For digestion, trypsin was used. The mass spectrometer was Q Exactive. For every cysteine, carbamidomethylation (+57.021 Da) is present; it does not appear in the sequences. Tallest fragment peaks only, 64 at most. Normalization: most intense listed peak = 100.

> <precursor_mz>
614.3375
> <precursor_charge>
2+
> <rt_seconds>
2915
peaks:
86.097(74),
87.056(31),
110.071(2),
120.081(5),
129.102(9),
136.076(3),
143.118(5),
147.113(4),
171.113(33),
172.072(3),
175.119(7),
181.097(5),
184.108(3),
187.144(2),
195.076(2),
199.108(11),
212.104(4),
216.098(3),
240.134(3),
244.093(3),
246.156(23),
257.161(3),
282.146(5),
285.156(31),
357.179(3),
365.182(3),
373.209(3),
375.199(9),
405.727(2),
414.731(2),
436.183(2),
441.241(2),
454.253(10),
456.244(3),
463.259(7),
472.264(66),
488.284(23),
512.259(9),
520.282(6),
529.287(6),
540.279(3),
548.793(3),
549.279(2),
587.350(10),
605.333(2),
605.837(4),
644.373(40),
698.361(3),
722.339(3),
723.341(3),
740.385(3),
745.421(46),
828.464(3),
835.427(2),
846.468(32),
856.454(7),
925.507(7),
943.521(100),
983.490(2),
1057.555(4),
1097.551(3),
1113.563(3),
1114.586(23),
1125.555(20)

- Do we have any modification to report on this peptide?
  No, there is none to report.

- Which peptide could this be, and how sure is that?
  IGNPTTGVLEAR 0.99

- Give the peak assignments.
  imm L/I = 86.097, imm N = 87.056, a(2) = 143.118, b(2) = 171.113, int GN = 172.072, y(1) = 175.119, int PT-H2O = 181.097, int NP-CO = 184.108, int PT = 199.108, int NP = 212.104, y(2) = 246.156, a(3) = 257.161, b(3) = 285.156, int PTTG = 357.179, b(4)-NH3 = 365.182, y(3) = 375.199, y(8)-H2O 2+ = 414.731, int PTTGV = 456.244, y(9)-H2O 2+ = 463.259, y(9) 2+ = 472.264, y(4) = 488.284, y(10)-H2O 2+ = 520.282, y(10) 2+ = 529.287, y(11)-H2O 2+ = 548.793, y(11)-NH3 2+ = 549.279, y(5) = 587.350, prec-H2O 2+ = 605.333, y(6) = 644.373, y(7) = 745.421, y(8)-H2O = 828.464, y(8) = 846.468, y(9)-H2O = 925.507, y(9) = 943.521, y(10) = 1057.555, y(11)-NH3 = 1097.551, y(11) = 1114.586